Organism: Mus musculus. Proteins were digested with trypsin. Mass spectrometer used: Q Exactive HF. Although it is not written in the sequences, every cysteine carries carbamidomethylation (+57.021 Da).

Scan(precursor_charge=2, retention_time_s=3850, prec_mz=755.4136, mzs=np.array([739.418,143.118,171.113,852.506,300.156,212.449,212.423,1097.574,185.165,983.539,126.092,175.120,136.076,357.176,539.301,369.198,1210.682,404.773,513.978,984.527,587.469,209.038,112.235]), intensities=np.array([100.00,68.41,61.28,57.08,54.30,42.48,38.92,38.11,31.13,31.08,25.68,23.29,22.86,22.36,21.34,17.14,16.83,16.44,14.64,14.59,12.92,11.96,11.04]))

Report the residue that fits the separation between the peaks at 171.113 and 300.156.
Difference 129.043, in line with glutamate (E) (residue mass 129.043).

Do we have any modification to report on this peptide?
Yes, specifically acetylation on K10.

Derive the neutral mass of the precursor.
That works out to 1508.813 Da: (m/z − 1.00728) × 2.

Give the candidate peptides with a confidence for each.
AVELNMISLK[Acetyl]GHR (near certain)

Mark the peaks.
175.120 y1, 369.198 y3, 539.301 y4, 739.418 y6, 852.506 y7, 983.539 y8, 1097.574 y9, 1210.682 y10, 171.113 b2, 300.156 b3, 143.118 a2, 357.176 int. ELN, 126.092 Imm-K(ac)-NH3

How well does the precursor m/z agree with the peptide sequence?
Using the theoretical m/z of 755.4139, one obtains an error of -0.5 ppm.

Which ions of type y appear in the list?
y1, y3, y4, y6, y7, y8, y9 and y10.

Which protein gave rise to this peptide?
Phosphoserine aminotransferase (Psat1, Q99K85), residues 324 to 336.